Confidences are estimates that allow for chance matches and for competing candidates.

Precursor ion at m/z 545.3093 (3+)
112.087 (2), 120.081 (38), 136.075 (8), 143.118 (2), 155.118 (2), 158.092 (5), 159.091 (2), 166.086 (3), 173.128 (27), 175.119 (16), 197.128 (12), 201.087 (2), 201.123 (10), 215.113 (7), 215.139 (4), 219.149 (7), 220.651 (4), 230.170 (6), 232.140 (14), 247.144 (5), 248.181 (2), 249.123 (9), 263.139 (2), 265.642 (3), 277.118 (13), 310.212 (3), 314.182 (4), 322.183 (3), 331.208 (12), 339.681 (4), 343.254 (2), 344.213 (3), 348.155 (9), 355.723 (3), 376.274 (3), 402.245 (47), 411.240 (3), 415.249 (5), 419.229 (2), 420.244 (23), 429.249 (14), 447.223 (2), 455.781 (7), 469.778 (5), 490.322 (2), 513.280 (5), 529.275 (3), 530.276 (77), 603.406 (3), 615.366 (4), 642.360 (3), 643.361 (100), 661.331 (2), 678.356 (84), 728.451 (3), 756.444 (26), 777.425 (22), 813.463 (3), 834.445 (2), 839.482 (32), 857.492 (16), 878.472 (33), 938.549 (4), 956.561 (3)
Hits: {"[+229.1629]-NADLITVFEAVGR": "99%"}
Precursor mass error: +1.4 ppm
Matched intensity: 86%
Species: Oceanidesulfovibrio marinus
Peak identities: immonium R-NH3 112.087, immonium F 120.081, y_1-NH3 158.092, internal TV-CO 173.128, y_1 175.119, internal IT-H2O 197.128, internal EA 201.087, internal TV 201.123, y_2-NH3 215.113, internal IT 215.139, internal VF-CO 219.149, cleaved tag 230.170, y_2 232.140, internal VF 247.144, internal FE-CO 249.123, internal FE 277.118, y_3-NH3 314.182, y_3 331.208, y_6²⁺ 339.681, b_1 344.213, internal FEA 348.155, y_4 402.245, b_2 415.249, internal VFEA 447.223, y_5-H2O 513.280, b_3 530.276, a_4 615.366, b_4 643.361, y_6-NH3 661.331, y_6 678.356, a_5 728.451, b_5 756.444, y_7 777.425, b_6-H2O 839.482, b_6 857.492, y_8 878.472, b_7-H2O 938.549, b_7 956.561

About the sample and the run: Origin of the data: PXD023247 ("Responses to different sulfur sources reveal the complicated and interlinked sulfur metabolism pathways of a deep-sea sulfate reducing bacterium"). The sample under study is from Oceanidesulfovibrio marinus. Experimental condition: run type: fraction series; strain: CS1; material: cells. Protein digestion was performed with trypsin. Spectra were acquired by HCD fragmentation; the instrument was Q Exactive Plus.